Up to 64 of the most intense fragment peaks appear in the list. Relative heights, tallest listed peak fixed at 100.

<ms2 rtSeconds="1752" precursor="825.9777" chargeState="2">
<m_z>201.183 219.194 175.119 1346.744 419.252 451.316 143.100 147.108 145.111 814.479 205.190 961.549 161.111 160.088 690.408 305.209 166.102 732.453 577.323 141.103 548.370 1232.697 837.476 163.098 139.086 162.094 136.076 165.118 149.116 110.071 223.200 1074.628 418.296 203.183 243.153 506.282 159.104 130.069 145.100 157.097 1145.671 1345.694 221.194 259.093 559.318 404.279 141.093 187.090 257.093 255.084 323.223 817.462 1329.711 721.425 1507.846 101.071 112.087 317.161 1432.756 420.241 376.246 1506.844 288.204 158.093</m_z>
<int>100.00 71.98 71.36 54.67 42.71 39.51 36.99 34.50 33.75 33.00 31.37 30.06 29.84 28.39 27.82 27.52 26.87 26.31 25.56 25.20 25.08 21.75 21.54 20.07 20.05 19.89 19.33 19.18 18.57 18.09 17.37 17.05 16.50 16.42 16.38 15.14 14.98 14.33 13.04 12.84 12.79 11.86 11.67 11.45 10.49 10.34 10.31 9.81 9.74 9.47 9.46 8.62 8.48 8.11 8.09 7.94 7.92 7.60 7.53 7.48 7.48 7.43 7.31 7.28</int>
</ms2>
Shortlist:
#1 (+304.21)-NSAIFPSTGALLR, probability 0.99
Mods: an iTRAQ 8-plex tag on the N-terminus
Theoretical neutral mass: 1649.9408 Da
Observed mass: 1649.941 Da
Peaks accounted for:
ion	m/z
immonium R-NH3	112.09
y1-NH3	158.09
y1	175.12
y2	288.20
tag ion	305.21
b1	419.25
b2	506.28
b3-H2O	559.32
b3	577.32
b4	690.41
y8	814.48
precursor-NH3(2+)	817.46
b5	837.48
y9	961.55
y10	1074.63
y11	1145.67
y12	1232.70

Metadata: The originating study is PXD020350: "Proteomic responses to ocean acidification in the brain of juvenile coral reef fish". Biological source: Acanthochromis polyacanthus. Enzymatic digestion was performed using trypsin. These spectra were measured on Q Exactive HF.